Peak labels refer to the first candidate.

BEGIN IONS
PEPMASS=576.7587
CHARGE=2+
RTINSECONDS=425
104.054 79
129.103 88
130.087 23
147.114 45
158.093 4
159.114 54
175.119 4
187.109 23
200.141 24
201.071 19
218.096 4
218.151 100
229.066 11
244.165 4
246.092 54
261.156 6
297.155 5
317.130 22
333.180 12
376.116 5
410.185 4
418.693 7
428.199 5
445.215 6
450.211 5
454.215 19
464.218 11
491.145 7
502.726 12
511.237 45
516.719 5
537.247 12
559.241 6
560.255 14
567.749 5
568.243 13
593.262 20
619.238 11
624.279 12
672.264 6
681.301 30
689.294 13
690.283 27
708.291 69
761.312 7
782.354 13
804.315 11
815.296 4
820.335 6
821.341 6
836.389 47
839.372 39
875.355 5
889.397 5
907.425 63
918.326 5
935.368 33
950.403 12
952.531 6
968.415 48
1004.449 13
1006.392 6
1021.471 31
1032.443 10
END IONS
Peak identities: 147.11 y1 | 218.15 y2 | 333.18 y3 | 464.22 y4 | 593.26 y5 | 708.29 y6 | 836.39 y7 | 418.69 y7^2 | 907.43 y8 | 454.22 y8^2 | 1021.47 y9 | 511.24 y9^2 | 246.09 b2 | 317.13 b3 | 560.26 b5 | 689.29 b6 | 820.34 b7 | 935.37 b8 | 1006.39 b9 | 129.10 y1-18 | 130.09 y1-17 | 200.14 y2-18 | 690.28 y6-18 | 410.19 y7-17^2 | 445.22 y8-18^2 | 1004.45 y9-17 | 502.73 y9-17^2 | 229.07 b2-17 | 428.20 b4-17 | 672.26 b6-17 | 918.33 b8-17 | 218.10 a2 | 567.75 precursor-18^2 | 568.24 precursor-17^2 | 376.12 internal-DEM | 491.15 internal-DEMD | 104.05 Imm-M | 821.34 b7 M+1
Match: MNAKDEMDAK
How sure: 0.99
Competing matches: -
PTMs: none
Formula: C45H77N13O18S2
Matched intensity: 73%
Bond coverage: 9 of 9
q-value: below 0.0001
Taxon: Acididesulfobacillus acetoxydans
Precursor neutral mass: 1151.503 Da

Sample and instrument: Species: Acididesulfobacillus acetoxydans. Sample details: strain: DSM 29876; material: cells; medium: anoxic basal medium with glycerol and yeast extract; time: mid-exponential phase; treatment: sulfate as electron acceptor (20 mM sulfate). Peptides were produced with trypsin as the protease. MS2 spectra: HCD, acquired on Orbitrap Exploris 480.